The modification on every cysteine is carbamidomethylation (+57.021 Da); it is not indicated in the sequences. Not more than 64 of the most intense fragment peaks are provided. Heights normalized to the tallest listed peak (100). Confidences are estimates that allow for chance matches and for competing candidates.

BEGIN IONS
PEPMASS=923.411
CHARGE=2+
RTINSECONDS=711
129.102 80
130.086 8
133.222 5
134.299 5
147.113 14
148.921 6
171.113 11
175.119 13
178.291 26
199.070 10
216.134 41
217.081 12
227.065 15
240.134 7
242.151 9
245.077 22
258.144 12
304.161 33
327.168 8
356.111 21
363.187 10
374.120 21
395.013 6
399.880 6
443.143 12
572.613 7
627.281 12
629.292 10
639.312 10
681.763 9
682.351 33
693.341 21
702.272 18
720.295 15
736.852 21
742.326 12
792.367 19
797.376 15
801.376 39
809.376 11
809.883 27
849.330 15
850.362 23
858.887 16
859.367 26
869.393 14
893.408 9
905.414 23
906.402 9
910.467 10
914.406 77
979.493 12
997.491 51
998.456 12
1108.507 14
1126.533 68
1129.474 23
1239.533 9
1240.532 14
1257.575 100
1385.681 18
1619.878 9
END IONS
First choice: EDESKMESLDRYSEK - secure
PTMs: none
Observed mass: 1844.807 Da
Order taken from the database: R11-Y12, S13-E14
Peak annotations: 1257.575 (y10), 129.102 (y1-H2O), 914.406 (p-H2O++), 1126.533 (y9), 997.491 (y8), 216.134 (internal-SK), 801.376 (y13++), 682.351 (y5), 850.362 (b14++), 245.077 (b2), 693.341 (y11++), 736.852 (y12++), 374.120 (b3), 356.111 (b3-H2O), 792.367 (y13-H2O++), 702.272 (b6-H2O), 1385.681 (y11), 858.887 (y14++), 849.330 (b7), 227.065 (b2-H2O), 720.295 (b6), 797.376 (y6), 1240.532 (y10-NH3), 147.113 (y1), 742.326 (b12++), 258.144 (y2-H2O), 979.493 (y8-H2O), 217.081 (a2), 443.143 (b4-H2O), 363.187 (y3), 629.292 (y10++), 910.467 (y7), 130.086 (y1-NH3)

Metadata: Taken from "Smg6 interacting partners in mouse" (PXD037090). Material from Mus musculus was analysed. Conditions of this sample: material: chromatoid body from testis; genotype: Smg6 germ-cell conditional knockout (Ngn3-Cre); extract: DDX4 immunoprecipitation (chromatoid body isolation). Proteins were subjected to digestion with trypsin. Setup: LTQ Orbitrap Elite, HCD.